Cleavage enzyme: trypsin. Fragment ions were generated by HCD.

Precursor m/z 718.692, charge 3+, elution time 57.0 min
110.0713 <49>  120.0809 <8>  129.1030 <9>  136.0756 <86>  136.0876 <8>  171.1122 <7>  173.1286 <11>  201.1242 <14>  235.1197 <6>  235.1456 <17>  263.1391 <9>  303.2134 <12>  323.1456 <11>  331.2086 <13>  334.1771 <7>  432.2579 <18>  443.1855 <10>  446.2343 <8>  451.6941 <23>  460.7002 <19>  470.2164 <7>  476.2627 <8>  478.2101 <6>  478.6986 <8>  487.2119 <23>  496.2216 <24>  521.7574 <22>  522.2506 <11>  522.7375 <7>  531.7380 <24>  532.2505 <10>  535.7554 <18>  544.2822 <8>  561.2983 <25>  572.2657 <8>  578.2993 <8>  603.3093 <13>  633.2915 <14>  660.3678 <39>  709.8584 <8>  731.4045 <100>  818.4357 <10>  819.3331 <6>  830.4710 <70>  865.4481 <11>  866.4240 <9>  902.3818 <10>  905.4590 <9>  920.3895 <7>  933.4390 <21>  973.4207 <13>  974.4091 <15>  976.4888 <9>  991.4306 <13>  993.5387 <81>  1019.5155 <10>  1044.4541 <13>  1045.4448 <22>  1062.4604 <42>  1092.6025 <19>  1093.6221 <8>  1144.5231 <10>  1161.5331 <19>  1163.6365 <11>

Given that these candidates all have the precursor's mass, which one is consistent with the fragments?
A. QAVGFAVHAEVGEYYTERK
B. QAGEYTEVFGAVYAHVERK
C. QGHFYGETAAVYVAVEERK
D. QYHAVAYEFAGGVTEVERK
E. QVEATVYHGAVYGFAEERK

QGHFYGETAAVYVAVEERK, candidate C. Matched b and y ions by option: 2 for A, 2 for B, 19 for C, 3 for D and 4 for E.

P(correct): 0.99
What each peak is: y2 (303.21) | y3 (432.26) | y4 (561.30) | y5 (660.37) | y6 (731.40) | y7 (830.47) | y8 (993.54) | y9 (1092.60) | y10 (1163.64) | b3 (323.15) | b4 (470.22) | b7 (819.33) | b8 (920.39) | b8++ (460.70) | b9 (991.43) | b9++ (496.22) | b10 (1062.46) | b10++ (531.74) | b11 (1161.53) | y1-H2O (129.10) | y17-NH3++ (976.49) | b8-H2O (902.38) | b8-H2O++ (451.69) | b9-H2O (973.42) | b9-NH3 (974.41) | b9-H2O++ (487.21) | b10-H2O (1044.45) | b10-NH3 (1045.44) | b10-H2O++ (522.74) | b11-NH3 (1144.52) | b11-H2O++ (572.27) | internal AV (171.11) | internal VY-CO (235.15) | internal VY (263.14) | internal AVY (334.18) | Imm-H (110.07) | Imm-F (120.08) | Imm-Y (136.08)